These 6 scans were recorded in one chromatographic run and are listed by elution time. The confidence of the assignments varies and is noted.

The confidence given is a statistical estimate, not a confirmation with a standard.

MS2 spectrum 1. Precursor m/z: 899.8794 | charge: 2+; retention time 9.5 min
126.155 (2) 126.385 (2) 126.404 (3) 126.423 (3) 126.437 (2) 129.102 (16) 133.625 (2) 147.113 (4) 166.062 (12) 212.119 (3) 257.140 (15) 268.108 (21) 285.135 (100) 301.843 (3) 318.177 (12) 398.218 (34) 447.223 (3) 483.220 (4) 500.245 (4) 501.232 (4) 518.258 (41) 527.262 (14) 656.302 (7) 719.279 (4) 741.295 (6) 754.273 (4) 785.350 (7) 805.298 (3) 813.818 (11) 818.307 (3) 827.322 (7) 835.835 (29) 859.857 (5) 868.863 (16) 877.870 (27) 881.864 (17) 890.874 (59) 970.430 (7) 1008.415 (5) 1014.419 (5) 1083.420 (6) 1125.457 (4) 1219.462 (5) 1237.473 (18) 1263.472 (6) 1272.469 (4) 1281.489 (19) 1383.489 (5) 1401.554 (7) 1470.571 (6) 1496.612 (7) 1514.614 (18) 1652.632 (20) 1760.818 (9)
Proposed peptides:
1) FHIEEEGKGTDAEGNK with a calcium ion in place of two protons (+37.947 Da) (unlocalised), probability 0.90
Organism: Sordaria macrospora
Measured neutral mass: 1797.744 Da
Peak assignments: 129.102 -> y1-H2O | 147.113 -> y1 | 257.140 -> a2 | 285.135 -> b2 | 318.177 -> y3 | 398.218 -> b3 | 447.223 -> y4 | 500.245 -> y5-H2O | 501.232 -> y5-NH3 | 518.258 -> y5 | 527.262 -> b4 | 656.302 -> b5 | 741.295 -> b13^2+ | 754.273 -> y7-H2O | 785.350 -> b6 | 818.307 -> b15-NH3^2+ | 890.874 -> precursor-H2O^2+ | 1014.419 -> y10 | 1125.457 -> y11-H2O | 1263.472 -> b11-H2O | 1281.489 -> b11 | 1401.554 -> y13 | 1496.612 -> y14-H2O | 1514.614 -> y14 | 1652.632 -> b15

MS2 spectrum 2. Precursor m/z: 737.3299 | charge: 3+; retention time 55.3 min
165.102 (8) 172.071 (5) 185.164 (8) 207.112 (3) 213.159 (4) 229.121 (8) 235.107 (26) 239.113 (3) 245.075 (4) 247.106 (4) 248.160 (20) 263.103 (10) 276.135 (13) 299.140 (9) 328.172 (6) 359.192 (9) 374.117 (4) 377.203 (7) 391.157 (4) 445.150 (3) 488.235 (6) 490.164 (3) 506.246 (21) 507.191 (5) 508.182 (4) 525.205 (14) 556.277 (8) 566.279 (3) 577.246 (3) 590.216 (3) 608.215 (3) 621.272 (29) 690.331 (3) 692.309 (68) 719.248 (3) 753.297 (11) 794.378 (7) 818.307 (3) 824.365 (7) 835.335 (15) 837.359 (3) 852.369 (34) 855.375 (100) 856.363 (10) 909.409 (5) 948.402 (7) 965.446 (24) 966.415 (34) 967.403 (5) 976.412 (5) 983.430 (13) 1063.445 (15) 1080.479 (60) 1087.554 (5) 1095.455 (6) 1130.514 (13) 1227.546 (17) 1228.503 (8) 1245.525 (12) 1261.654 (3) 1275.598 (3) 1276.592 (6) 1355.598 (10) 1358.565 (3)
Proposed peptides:
1) NGN(+0.98)THPMVIDFQYADEETK, probability 0.70
2) N(+0.98)GNTHPMVIDFQYADEETK, probability 0.25
Organism: Sordaria macrospora
Measured neutral mass: 2208.968 Da
Peak assignments under the best match: 172.071 -> b2 | 185.164 -> int VI-CO | 207.112 -> int YA-CO | 213.159 -> int VI | 235.107 -> int YA | 239.113 -> int TH | 245.075 -> int DE | 248.160 -> y2 | 263.103 -> b5^2+ | 276.135 -> int FQ | 359.192 -> y3-H2O | 374.117 -> int DEE | 377.203 -> y3 | 488.235 -> y4-H2O | 506.246 -> y4 | 507.191 -> b5-H2O | 508.182 -> b5-NH3 | 525.205 -> b5 | 556.277 -> int PMVID | 621.272 -> y5 | 692.309 -> y6 | 753.297 -> b7 | 835.335 -> b8-NH3 | 837.359 -> y7-H2O | 852.369 -> b8 | 855.375 -> y7 | 965.446 -> b9 | 983.430 -> y8 | 1063.445 -> b10-NH3 | 1080.479 -> b10 | 1227.546 -> b11 | 1228.503 -> y10-NH3 | 1245.525 -> y10 | 1355.598 -> b12

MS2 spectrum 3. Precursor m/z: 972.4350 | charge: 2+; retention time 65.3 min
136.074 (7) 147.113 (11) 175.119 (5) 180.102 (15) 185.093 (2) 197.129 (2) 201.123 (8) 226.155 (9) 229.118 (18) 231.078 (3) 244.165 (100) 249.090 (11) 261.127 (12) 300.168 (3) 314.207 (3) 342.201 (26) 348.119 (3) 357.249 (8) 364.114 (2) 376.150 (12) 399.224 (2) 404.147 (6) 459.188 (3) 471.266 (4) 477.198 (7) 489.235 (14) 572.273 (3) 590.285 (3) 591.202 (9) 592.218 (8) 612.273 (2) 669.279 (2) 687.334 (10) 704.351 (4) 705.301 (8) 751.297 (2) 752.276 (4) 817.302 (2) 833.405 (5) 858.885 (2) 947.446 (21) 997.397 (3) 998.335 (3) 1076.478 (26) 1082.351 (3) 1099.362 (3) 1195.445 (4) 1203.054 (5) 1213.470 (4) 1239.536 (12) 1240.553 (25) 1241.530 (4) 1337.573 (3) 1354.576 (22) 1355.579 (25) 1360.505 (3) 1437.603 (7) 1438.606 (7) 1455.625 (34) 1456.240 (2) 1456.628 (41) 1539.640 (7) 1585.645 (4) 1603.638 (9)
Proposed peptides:
1) IDIM(+15.99)TDYENEW(+31.99)EIPK, probability 0.90
PTMs: oxidation on M4 and dioxidation on W11
Calculated mass: 1942.8506 Da
Precursor mass error: +2.5 ppm
Cleavages seen: 12 of 14
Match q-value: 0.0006
Organism: Sordaria macrospora
Measured neutral mass: 1942.855 Da
Stretches of unproven order: I1-D2, W11-E12
Peak assignments: 136.074 -> Y immonium | 147.113 -> y1 | 201.123 -> a2 | 226.155 -> y2-H2O | 229.118 -> b2 | 231.078 -> int M(+15.99)T-H2O | 244.165 -> y2 | 249.090 -> int M(+15.99)T | 261.127 -> int IM(+15.99) | 314.207 -> a3 | 342.201 -> b3 | 348.119 -> int EW(+31.99) | 357.249 -> y3 | 364.114 -> int M(+15.99)TD | 376.150 -> int DIM(+15.99) | 477.198 -> int DIM(+15.99)T | 489.235 -> b4 | 572.273 -> b5-H2O | 590.285 -> b5 | 591.202 -> int ENEW(+31.99) | 669.279 -> y10-NH3^2+ | 687.334 -> y5-NH3 | 704.351 -> y5 | 705.301 -> b6 | 833.405 -> y6 | 947.446 -> y7 | 1076.478 -> y8 | 1239.536 -> y9 | 1354.576 -> y10 | 1355.579 -> y10 isotope | 1437.603 -> y11-H2O | 1438.606 -> y11-NH3 | 1455.625 -> y11 | 1456.628 -> y11 isotope | 1585.645 -> y12-NH3

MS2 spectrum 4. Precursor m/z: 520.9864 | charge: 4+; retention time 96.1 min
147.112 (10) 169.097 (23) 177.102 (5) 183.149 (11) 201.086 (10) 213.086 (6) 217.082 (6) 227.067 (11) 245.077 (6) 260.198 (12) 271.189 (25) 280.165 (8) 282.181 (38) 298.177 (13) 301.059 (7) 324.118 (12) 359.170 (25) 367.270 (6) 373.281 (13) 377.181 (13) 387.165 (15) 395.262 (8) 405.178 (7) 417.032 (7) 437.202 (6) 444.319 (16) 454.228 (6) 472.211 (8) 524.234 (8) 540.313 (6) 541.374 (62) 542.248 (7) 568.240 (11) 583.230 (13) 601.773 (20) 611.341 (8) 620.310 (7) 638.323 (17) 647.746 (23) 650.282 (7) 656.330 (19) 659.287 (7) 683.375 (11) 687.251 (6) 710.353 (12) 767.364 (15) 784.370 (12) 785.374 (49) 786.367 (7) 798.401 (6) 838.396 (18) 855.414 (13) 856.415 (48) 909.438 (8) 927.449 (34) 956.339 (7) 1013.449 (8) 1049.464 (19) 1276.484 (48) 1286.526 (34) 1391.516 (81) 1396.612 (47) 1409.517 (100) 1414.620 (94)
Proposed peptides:
1) EAGFYVPDTFEDMPALLK with a calcium ion in place of two protons (+37.947 Da); the site is not settled, probability 0.90
Organism: Sordaria macrospora
Measured neutral mass: 2079.916 Da
Peak assignments: 147.112 -> y1 | 169.097 -> int PA | 201.086 -> b2 | 217.082 -> int ED-CO | 227.067 -> int ED-H2O | 245.077 -> int ED | 260.198 -> y2 | 271.189 -> y5^2+ | 282.181 -> int PAL | 373.281 -> y3 | 377.181 -> a4 | 387.165 -> b4-H2O | 395.262 -> int PALL | 405.178 -> b4 | 444.319 -> y4 | 541.374 -> y5 | 568.240 -> b5 | 650.282 -> y11-H2O^2+ | 659.287 -> y11^2+ | 1276.484 -> b11-H2O | 1391.516 -> b12-H2O | 1396.612 -> y12-H2O | 1409.517 -> b12 | 1414.620 -> y12

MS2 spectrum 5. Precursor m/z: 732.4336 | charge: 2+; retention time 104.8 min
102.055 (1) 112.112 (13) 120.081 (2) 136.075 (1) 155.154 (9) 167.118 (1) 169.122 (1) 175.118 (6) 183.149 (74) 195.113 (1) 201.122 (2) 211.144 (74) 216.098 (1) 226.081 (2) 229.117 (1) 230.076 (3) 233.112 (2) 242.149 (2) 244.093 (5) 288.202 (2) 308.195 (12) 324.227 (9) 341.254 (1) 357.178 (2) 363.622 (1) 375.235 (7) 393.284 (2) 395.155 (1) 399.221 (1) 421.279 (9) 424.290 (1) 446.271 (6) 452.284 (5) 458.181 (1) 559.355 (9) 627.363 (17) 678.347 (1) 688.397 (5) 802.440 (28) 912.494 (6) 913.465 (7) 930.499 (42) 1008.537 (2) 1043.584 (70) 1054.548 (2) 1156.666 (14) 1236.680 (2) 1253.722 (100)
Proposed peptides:
1) (+26.02)-IAPILQNELASLR, probability 0.80
Measured neutral mass: 1462.853 Da
Peak assignments: 102.055 -> E immonium | 112.112 -> a1 | 175.118 -> y1 | 183.149 -> a2 | 201.122 -> int SL | 211.144 -> b2 | 216.098 -> int NE-CO | 226.081 -> int NE-H2O | 242.149 -> int LQ | 244.093 -> int NE | 288.202 -> y2 | 308.195 -> b3 | 324.227 -> int PIL | 357.178 -> int NEL | 375.235 -> y3 | 393.284 -> a4 | 421.279 -> b4 | 446.271 -> y4 | 452.284 -> int PILQ | 559.355 -> y5 | 627.363 -> y11^2+ | 688.397 -> y6 | 802.440 -> y7 | 912.494 -> y8-H2O | 913.465 -> y8-NH3 | 930.499 -> y8 | 1043.584 -> y9 | 1156.666 -> y10 | 1253.722 -> y11

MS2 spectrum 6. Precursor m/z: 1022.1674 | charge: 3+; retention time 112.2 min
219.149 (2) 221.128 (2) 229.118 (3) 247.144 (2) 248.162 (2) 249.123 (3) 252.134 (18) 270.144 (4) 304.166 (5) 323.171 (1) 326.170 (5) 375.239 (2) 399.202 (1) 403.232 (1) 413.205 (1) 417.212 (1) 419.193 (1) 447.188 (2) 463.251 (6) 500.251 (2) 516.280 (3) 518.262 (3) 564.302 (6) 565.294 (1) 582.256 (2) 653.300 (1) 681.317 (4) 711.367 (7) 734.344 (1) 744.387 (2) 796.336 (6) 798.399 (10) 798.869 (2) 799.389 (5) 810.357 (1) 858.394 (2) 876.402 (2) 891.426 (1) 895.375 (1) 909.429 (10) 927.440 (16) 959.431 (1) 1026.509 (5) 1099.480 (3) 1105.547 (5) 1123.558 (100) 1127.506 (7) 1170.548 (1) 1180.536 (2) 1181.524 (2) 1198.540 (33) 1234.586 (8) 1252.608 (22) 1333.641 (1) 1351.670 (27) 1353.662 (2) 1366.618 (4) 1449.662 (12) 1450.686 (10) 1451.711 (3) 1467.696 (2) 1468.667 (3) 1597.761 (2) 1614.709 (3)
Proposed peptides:
1) VGFVDYDIW(+31.99)APATFVVEPVESFTSQTK, probability 0.90
PTMs: dioxidation on W9
Calculated mass: 3063.4753 Da
Precursor mass error: +1.6 ppm
Cleavages seen: 20 of 26
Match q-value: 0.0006
Organism: Sordaria macrospora
Measured neutral mass: 3063.480 Da
Stretches of unproven order: V1-F3, P11-A12, F14-V15, S24-Q25, T26-K27
Peak assignments: 219.149 -> int FV-CO | 221.128 -> int TF-CO | 229.118 -> int DI | 247.144 -> int FV | 248.162 -> y2 | 249.123 -> int TF | 252.134 -> int PAT-H2O | 270.144 -> int PAT | 304.166 -> b3 | 326.170 -> int VEP | 375.239 -> a4 | 403.232 -> b4 | 413.205 -> int PVES | 417.212 -> int PATF | 419.193 -> int GFVD | 447.188 -> int DIW(+31.99) | 463.251 -> y4 | 500.251 -> b5-H2O | 516.280 -> int PATFV | 518.262 -> b5 | 564.302 -> y5 | 681.317 -> b6 | 711.367 -> y6 | 796.336 -> b7 | 798.399 -> y7 | 891.426 -> b8-H2O | 909.429 -> b8 | 927.440 -> y8 | 1026.509 -> y9 | 1105.547 -> y10-H2O | 1123.558 -> y10 | 1127.506 -> b9 | 1170.548 -> a10 | 1180.536 -> b10-H2O | 1198.540 -> b10 | 1234.586 -> y11-H2O | 1252.608 -> y11 | 1333.641 -> y12-H2O | 1351.670 -> y12 | 1366.618 -> b12 | 1449.662 -> b13-H2O | 1467.696 -> b13

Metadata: Derived from Sordaria macrospora. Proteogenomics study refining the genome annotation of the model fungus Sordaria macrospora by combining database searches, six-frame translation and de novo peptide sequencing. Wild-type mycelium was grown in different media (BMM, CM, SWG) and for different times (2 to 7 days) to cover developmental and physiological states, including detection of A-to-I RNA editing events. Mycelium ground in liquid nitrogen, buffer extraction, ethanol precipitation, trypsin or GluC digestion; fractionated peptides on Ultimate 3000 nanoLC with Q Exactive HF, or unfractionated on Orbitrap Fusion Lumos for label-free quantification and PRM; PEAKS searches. The sample: strain: R19027 (wild type); genotype: wild type; genome: PRJNA391581; material: mycelium; time: 7 days; medium: BMM liquid medium; method: trypsin digestion, pH 8. The digest was prepared with trypsin.